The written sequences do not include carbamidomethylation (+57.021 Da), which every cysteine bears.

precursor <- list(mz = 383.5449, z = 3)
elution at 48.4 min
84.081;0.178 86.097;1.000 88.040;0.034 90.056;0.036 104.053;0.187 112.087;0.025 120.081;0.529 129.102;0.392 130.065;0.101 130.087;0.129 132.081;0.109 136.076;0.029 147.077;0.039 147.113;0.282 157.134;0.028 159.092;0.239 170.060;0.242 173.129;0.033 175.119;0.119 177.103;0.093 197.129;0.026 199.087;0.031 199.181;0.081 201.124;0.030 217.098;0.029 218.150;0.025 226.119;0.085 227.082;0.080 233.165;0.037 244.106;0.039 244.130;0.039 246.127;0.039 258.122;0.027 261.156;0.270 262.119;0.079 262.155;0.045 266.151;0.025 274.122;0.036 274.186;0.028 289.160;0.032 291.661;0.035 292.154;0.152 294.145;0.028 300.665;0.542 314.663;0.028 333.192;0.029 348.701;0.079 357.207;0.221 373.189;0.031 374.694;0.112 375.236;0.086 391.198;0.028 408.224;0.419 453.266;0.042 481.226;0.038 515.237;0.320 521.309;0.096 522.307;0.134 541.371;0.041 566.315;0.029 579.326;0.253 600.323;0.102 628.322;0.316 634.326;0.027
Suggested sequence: GWRDLIFNK (almost certain)
Theoretical neutral mass: 1147.6138 Da
Bond coverage: 6 of 8
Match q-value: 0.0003
Peak assignments:
84.081;0.178[imm. K-NH3] 86.097;1.000[imm. L/I] 88.040;0.034[imm. D] 90.056;0.036[none] 104.053;0.187[none] 112.087;0.025[imm. R-NH3] 120.081;0.529[imm. F] 129.102;0.392[y1-H2O] 130.065;0.101[none] 130.087;0.129[y1-NH3] 132.081;0.109[none] 136.076;0.029[none] 147.077;0.039[none] 147.113;0.282[y1] 157.134;0.028[none] 159.092;0.239[imm. W] 170.060;0.242[none] 173.129;0.033[none] 175.119;0.119[none] 177.103;0.093[none] 197.129;0.026[none] 199.087;0.031[none] 199.181;0.081[none] 201.124;0.030[none] 217.098;0.029[none] 218.150;0.025[none] 226.119;0.085[none] 227.082;0.080[none] 233.165;0.037[none] 244.106;0.039[b2] 244.130;0.039[y2-NH3] 246.127;0.039[none] 258.122;0.027[b4(2+)] 261.156;0.270[y2] 262.119;0.079[int. FN] 262.155;0.045[none] 266.151;0.025[none] 274.122;0.036[none] 274.186;0.028[none] 289.160;0.032[none] 291.661;0.035[none] 292.154;0.152[none] 294.145;0.028[none] 300.665;0.542[none] 314.663;0.028[b5(2+)] 333.192;0.029[none] 348.701;0.079[none] 357.207;0.221[none] 373.189;0.031[none] 374.694;0.112[none] 375.236;0.086[none] 391.198;0.028[y3-NH3] 408.224;0.419[y3] 453.266;0.042[y7(2+)] 481.226;0.038[none] 515.237;0.320[b4] 521.309;0.096[y4] 522.307;0.134[none] 541.371;0.041[none] 566.315;0.029[none] 579.326;0.253[none] 600.323;0.102[a5] 628.322;0.316[b5] 634.326;0.027[none]

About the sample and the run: Peptides were generated by digestion with trypsin. Acquisition instrument: Q Exactive HF.